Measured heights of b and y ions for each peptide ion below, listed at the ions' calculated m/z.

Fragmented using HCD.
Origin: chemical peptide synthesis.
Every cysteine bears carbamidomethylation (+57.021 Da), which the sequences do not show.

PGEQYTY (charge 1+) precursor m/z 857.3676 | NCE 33
155.081 : 210 = b2
182.081 : 30 = y1
283.129 : 90 = y2
284.124 : 670 = b3
412.183 : 1000 = b4
446.192 : 40 = y3
574.251 : 20 = y4
575.246 : 350 = b5
676.294 : 90 = b6

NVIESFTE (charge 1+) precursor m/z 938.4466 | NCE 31
148.060 : 30 = y1
214.119 : 1000 = b2
249.108 : 200 = y2
327.203 : 540 = b3
396.177 : 50 = y3
456.245 : 160 = b4
483.209 : 40 = y4
543.277 : 90 = b5

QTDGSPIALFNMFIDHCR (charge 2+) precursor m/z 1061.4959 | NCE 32
175.119 : 270 = y1
230.114 : 70 = b2
335.150 : 130 = y2
472.209 : 950 = y3
489.194 : 270 = b5
587.235 : 570 = y4
700.320 : 290 = y5
712.334 : 240 = y11^2+
817.403 : 590 = y13^2+
847.388 : 510 = y6
889.429 : 240 = y15^2+
978.428 : 260 = y7
1092.471 : 410 = y8
1239.540 : 1000 = y9
1352.624 : 650 = y10
1423.661 : 610 = y11
1633.798 : 390 = y13

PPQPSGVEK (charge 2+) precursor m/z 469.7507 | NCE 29
147.113 : 470 = y1
195.113 : 50 = b2
276.155 : 150 = y2
323.171 : 210 = b3
421.224 : 850 = y8^2+
432.245 : 40 = y4
519.277 : 50 = y5
564.278 : 200 = b6
616.330 : 1000 = y6
663.346 : 400 = b7
744.389 : 50 = y7
792.389 : 440 = b8
841.441 : 500 = y8

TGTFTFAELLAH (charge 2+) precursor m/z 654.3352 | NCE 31
156.077 : 1000 = y1
159.076 : 320 = b2
227.114 : 560 = y2
260.124 : 490 = b3
340.198 : 320 = y3
407.193 : 40 = b4
451.243 : 40 = y8^2+
453.282 : 220 = y4
508.240 : 50 = b5
582.325 : 210 = y5
653.362 : 720 = y6
800.430 : 740 = y7
901.478 : 890 = y8
1048.546 : 340 = y9
1149.594 : 50 = y10

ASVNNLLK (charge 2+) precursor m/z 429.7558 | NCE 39
147.113 : 842 = y1
159.076 : 631 = b2
258.145 : 39 = b3
260.197 : 790 = y2
372.188 : 13 = b4
373.281 : 368 = y3
486.231 : 26 = b5
487.324 : 316 = y4
601.367 : 1000 = y5
700.435 : 316 = y6
787.467 : 197 = y7

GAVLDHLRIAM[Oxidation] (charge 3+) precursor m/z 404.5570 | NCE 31
129.066 : 410 = b2
166.053 : 290 = y1
228.134 : 100 = b3
237.090 : 150 = y2
350.174 : 20 = y3
353.698 : 50 = b7^2+
378.713 : 920 = y6^2+
436.226 : 590 = y7^2+
492.768 : 1000 = y8^2+
506.276 : 270 = y4
542.303 : 710 = y9^2+
619.360 : 480 = y5
756.419 : 260 = y6
871.445 : 380 = y7
984.530 : 50 = y8

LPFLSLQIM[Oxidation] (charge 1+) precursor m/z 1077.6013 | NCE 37
166.053 : 290 = y1
211.144 : 450 = b2
279.137 : 230 = y2
358.213 : 1000 = b3
471.297 : 190 = b4
558.329 : 240 = b5
671.413 : 60 = b6
799.471 : 60 = b7

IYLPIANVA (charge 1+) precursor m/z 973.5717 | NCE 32
189.123 : 90 = y2
277.155 : 920 = b2
303.166 : 70 = y3
374.203 : 320 = y4
390.239 : 210 = b3
487.287 : 370 = y5
584.340 : 1000 = y6
600.376 : 80 = b5
671.413 : 120 = b6
697.424 : 180 = y7
785.456 : 60 = b7
884.524 : 100 = b8

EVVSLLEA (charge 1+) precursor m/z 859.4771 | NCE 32
219.098 : 106 = y2
229.118 : 1000 = b2
328.187 : 545 = b3
332.182 : 167 = y3
415.219 : 545 = b4
528.303 : 379 = b5
532.298 : 61 = y5
641.387 : 136 = b6

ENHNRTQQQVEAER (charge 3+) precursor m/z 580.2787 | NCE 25
381.152 : 167 = b3
440.705 : 167 = b7^2+
504.241 : 500 = y4
504.734 : 333 = b8^2+
568.763 : 500 = b9^2+
603.310 : 500 = y5
618.297 : 333 = b10^2+
622.821 : 333 = y10^2+
679.842 : 1000 = y11^2+
731.368 : 333 = y6
748.372 : 834 = y12^2+
859.427 : 167 = y7